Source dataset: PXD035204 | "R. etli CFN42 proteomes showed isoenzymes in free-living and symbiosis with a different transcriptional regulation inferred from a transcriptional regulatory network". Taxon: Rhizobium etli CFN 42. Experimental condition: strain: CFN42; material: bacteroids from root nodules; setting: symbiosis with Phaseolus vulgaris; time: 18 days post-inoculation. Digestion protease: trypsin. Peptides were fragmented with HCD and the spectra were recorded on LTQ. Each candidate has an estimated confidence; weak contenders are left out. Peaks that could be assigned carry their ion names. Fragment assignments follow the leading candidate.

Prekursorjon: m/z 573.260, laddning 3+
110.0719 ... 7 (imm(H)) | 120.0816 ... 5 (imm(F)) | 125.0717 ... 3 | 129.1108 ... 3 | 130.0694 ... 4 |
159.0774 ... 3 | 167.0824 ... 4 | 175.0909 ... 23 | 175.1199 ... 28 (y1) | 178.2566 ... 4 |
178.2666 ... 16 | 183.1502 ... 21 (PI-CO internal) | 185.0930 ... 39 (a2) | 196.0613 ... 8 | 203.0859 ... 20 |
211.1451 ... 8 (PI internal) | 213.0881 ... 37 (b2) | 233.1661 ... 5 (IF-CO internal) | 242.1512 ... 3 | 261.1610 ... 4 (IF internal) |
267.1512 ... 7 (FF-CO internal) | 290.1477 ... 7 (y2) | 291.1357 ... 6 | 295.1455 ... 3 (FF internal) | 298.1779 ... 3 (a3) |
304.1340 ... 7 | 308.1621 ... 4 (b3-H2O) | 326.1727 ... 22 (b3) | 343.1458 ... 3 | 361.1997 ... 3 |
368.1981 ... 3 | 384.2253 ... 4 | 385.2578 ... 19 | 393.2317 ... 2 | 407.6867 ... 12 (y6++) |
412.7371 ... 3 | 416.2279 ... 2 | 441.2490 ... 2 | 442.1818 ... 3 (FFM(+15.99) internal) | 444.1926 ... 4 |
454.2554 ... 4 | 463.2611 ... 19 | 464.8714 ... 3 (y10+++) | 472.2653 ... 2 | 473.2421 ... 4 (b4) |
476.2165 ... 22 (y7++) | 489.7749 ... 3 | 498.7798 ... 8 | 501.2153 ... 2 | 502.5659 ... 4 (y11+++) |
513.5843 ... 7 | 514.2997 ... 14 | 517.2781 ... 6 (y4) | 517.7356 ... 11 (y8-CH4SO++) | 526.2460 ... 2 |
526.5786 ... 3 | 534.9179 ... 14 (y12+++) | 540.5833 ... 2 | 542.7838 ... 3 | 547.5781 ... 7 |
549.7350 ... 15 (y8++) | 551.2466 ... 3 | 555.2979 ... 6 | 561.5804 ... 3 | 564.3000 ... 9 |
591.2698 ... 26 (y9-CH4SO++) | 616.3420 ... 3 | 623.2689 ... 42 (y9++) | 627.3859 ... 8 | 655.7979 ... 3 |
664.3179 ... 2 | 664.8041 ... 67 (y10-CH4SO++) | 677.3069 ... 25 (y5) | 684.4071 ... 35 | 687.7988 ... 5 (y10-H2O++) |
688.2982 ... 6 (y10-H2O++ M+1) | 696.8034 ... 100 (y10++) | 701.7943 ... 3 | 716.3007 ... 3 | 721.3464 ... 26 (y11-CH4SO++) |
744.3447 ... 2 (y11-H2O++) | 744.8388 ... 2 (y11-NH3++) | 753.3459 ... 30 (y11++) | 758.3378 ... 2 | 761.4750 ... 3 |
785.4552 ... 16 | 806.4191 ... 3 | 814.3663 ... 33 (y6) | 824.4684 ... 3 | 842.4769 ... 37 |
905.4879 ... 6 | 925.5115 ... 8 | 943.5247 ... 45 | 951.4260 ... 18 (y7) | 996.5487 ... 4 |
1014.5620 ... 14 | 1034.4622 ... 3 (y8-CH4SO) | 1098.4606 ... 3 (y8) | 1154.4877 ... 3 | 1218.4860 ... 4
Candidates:
* DPIFFM(+15.99)HHC(+57.02)NIDR, 99%
Mods: oxidation on M6 and carbamidomethylation on C9
Chemical formula: C75H108N22O21S2
Share of listed intensity explained: 60%
Bond coverage: 11 of 12
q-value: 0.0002
Protein: Monophenol monooxygenase protein (RHE_PD00076, Q8KIL0)
Position in protein: 341-353
Stretches of unproven order: N10-I11